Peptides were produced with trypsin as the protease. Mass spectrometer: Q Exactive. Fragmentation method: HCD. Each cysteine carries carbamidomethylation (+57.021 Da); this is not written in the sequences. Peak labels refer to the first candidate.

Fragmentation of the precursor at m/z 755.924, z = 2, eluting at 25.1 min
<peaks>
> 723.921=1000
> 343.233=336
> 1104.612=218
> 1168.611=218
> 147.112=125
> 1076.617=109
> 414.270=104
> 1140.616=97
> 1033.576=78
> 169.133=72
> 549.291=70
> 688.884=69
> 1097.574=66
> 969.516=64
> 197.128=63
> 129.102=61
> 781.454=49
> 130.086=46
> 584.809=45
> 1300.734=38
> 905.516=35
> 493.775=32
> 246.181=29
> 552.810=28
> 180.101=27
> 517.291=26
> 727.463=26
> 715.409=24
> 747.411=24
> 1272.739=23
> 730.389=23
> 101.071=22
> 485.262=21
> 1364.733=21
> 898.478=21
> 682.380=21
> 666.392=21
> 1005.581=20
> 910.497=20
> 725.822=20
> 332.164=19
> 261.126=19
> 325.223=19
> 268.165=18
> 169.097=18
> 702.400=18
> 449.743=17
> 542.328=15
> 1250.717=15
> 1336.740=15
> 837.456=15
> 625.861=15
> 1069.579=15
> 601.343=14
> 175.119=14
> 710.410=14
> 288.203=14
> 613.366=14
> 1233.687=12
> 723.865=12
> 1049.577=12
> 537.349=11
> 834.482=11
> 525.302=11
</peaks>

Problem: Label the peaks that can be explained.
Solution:
101.071 → imm Q
129.102 → y1-H2O
130.086 → y1-NH3
147.112 → y1
197.128 → b2-CH4SO
246.181 → y2
261.126 → b2
268.165 → b3-CH4SO
325.223 → y3-H2O
332.164 → b3
343.233 → y3
414.270 → y4
449.743 → b8^2+
485.262 → b9^2+
525.302 → y5-NH3
537.349 → b5-CH4SO
542.328 → y5
549.291 → b10^2+
584.809 → b11^2+
601.343 → b5
613.366 → y6
625.861 → y12^2+
666.392 → b6-CH4SO
702.400 → a6
723.921 → precursor-CH4SO^2+
730.389 → b6
747.411 → precursor-NH3^2+
781.454 → y8
834.482 → b8-CH4SO
898.478 → b8
905.516 → b9-CH4SO
910.497 → y9
969.516 → b9
1033.576 → b10-CH4SO
1049.577 → y10-NH3
1069.579 → a10
1097.574 → b10
1104.612 → b11-CH4SO
1140.616 → a11
1168.611 → b11
1233.687 → y12-NH3
1250.717 → y12
1300.734 → b13-CH4SO
1336.740 → a13
1364.733 → b13

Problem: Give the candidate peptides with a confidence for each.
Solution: LM(ox)ALREPAAQAPVK
Confidence in the match: 0.99

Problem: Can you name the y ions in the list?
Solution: y1, y2, y3, y4, y5, y6, y8, y9 and y12.